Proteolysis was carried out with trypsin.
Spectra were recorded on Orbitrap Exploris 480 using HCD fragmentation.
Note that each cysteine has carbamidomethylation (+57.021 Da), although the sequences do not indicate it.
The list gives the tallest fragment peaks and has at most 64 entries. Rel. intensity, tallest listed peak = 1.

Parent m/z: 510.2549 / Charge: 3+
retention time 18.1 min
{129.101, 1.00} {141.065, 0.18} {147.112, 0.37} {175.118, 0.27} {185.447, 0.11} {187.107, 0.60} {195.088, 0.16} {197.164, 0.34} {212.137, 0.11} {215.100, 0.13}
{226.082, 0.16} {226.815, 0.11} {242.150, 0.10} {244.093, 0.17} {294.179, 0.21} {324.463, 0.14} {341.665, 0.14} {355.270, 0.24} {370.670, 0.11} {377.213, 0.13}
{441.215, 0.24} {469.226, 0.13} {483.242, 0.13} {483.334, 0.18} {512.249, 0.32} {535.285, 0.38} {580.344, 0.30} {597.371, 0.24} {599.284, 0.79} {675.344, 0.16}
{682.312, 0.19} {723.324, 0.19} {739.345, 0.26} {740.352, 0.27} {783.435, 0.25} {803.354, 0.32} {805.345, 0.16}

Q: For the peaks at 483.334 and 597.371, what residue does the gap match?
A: The residue matching the gap of 114.037 is asparagine (N), residue mass 114.043.

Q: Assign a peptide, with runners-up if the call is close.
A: KIIQNEGM(ox)SAM(ox)FK (confidence 99%)

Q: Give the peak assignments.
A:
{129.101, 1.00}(y_1-H2O) {141.065, 0.18}(?) {147.112, 0.37}(y_1) {175.118, 0.27}(?) {185.447, 0.11}(?) {187.107, 0.60}(?) {195.088, 0.16}(?) {197.164, 0.34}(?) {212.137, 0.11}(?) {215.100, 0.13}(?)
{226.082, 0.16}(?) {226.815, 0.11}(?) {242.150, 0.10}(?) {244.093, 0.17}(?) {294.179, 0.21}(y_2) {324.463, 0.14}(?) {341.665, 0.14}(?) {355.270, 0.24}(b_3) {370.670, 0.11}(?) {377.213, 0.13}(?)
{441.215, 0.24}(y_3) {469.226, 0.13}(?) {483.242, 0.13}(?) {483.334, 0.18}(b_4) {512.249, 0.32}(y_4) {535.285, 0.38}(y_5-CH4SO) {580.344, 0.30}(b_5-NH3) {597.371, 0.24}(b_5) {599.284, 0.79}(y_5) {675.344, 0.16}(?)
{682.312, 0.19}(?) {723.324, 0.19}(?) {739.345, 0.26}(y_7-CH4SO) {740.352, 0.27}(?) {783.435, 0.25}(b_7) {803.354, 0.32}(y_7) {805.345, 0.16}(?)

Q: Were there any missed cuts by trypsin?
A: 1 missed: after K1.